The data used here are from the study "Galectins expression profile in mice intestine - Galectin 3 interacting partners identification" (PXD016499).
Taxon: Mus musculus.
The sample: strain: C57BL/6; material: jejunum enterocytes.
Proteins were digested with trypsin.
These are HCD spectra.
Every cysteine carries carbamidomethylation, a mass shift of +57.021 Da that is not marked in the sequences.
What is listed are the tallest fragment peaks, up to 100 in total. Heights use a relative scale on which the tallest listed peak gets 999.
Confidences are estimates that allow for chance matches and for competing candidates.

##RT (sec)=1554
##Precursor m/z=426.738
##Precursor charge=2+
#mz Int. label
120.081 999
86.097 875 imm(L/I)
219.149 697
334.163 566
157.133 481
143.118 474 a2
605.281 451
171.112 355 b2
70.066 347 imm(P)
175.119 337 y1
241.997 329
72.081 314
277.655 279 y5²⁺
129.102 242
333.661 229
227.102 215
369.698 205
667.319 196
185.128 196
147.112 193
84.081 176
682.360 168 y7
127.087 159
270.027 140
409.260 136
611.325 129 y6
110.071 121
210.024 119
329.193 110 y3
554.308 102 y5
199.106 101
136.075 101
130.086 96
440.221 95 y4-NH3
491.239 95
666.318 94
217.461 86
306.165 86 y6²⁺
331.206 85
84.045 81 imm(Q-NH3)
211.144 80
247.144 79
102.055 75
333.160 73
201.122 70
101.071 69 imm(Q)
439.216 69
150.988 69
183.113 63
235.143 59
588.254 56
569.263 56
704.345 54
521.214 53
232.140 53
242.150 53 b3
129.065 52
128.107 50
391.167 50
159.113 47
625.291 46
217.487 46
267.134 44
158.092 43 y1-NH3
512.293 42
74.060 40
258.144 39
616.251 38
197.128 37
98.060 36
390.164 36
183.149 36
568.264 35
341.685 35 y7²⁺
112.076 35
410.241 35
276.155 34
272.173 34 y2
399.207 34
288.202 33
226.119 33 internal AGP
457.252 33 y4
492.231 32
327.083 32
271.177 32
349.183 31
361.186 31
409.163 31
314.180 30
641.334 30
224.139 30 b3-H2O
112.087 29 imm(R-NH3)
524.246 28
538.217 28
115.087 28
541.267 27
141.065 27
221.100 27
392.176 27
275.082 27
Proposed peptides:
1. GIAGPQGPR: secure
PTMs: none
Formula: C36H61N13O11
Explained intensity: 30%
Cleavages seen: 7 of 8
Protein: Collagen alpha-1(II) chain (Col2a1, P28481)
Residues whose order the peaks leave open: G1-I2